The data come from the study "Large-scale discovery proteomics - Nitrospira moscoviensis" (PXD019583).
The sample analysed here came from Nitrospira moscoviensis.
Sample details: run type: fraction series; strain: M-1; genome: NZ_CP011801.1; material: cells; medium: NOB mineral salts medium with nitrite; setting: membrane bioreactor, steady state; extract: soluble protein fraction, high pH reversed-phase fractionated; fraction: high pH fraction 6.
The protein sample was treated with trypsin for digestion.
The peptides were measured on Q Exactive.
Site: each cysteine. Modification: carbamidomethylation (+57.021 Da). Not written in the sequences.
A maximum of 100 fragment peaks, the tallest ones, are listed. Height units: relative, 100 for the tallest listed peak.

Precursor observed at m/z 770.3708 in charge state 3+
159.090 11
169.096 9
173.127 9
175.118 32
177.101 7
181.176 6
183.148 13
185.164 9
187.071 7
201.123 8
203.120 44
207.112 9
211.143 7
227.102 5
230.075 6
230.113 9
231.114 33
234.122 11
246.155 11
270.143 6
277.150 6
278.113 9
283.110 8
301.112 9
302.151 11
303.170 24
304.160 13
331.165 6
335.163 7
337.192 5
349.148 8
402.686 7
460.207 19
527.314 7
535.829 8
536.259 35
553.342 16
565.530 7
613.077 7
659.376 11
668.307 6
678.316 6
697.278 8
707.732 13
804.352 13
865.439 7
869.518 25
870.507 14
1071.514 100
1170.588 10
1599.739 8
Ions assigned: y1 175.118; y2 304.160; y6 804.352; y6++ 402.686; y9 1071.514; y9++ 536.259; y10 1170.588; b2 231.114; b3 302.151; a2 203.120; int(DN) 230.075; int(YN) 278.113; int(DNA) 301.112; int(AYN) 349.148
Rank 1: VMAYNFLDNAVPGLHAYEER (confidence 0.90)
Modified residues: none
Theoretical neutral mass: 2308.0947 Da
Intensity explained: 48%
Bonds covered: 7 of 19
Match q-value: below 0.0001
From protein: Glucose-1-phosphate adenylyltransferase (glgC3, A0A0K2GHD2)
Position in protein: 245-264